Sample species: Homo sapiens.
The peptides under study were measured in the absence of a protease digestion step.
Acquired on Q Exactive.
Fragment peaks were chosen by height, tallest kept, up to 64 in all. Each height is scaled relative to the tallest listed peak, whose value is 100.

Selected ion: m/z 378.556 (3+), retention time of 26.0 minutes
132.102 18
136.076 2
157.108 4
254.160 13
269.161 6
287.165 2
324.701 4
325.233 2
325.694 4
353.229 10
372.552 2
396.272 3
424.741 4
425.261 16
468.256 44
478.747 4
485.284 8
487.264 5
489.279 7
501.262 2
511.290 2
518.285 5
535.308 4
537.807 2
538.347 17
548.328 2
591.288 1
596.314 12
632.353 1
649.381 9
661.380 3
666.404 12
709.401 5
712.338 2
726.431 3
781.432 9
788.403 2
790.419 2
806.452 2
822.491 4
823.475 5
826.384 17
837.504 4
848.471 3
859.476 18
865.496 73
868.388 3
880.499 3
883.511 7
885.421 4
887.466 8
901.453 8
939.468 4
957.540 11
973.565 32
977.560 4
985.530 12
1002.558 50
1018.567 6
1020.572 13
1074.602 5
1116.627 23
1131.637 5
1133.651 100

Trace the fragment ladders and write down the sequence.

The precursor is at m/z 378.556, its charge is 3+, and its neutral mass is 1132.646 Da.

The y ions, taken from the C-terminus, build up from water plus a proton (19.018):
y1 132.102: +113.084 = L/I
y2 269.161: +137.059 = H
y3 425.261: +156.100 = R
y4 538.347: +113.086 = L/I
y5 666.404: +128.057 = Q
y6 781.432: +115.028 = D
y7 880.499: +99.067 = V
y8 977.560: +97.061 = P
Taking the last y ion from MH+ leaves 156.09 = R

b ladder from the N-terminus, baseline proton = 1.007:
b2 254.160: +253.153 = a gap that may be P + R (this step gives no order)
b3 353.229: +99.069 = V
b4 468.256: +115.027 = D
b5 596.314: +128.058 = Q
b6 709.401: +113.087 = L/I
b7 865.496: +156.095 = R
b8 1002.558: +137.062 = H
Subtract the last b ion from the whole peptide (MH+, less water): 113.08 = L/I

Sequence matched: RPVDQLRHL (theoretical mass 1132.647 Da). Telling L from I takes more than these masses.

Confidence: 99%
Peak identities:
y1: 132.102
b2: 254.160
y2: 269.161
a3: 325.233
b3: 353.229
p-H2O+++: 372.552
b7-NH3++: 424.741
y3: 425.261
b4: 468.256
y8++: 489.279
int QLRH: 535.308
y4: 538.347
b5: 596.314
y5-NH3: 649.381
y5: 666.404
b6: 709.401
y6: 781.432
a7: 837.504
b7-NH3: 848.471
b7: 865.496
y7: 880.499
y8: 977.560
b8-NH3: 985.530
b8: 1002.558
p: 1133.651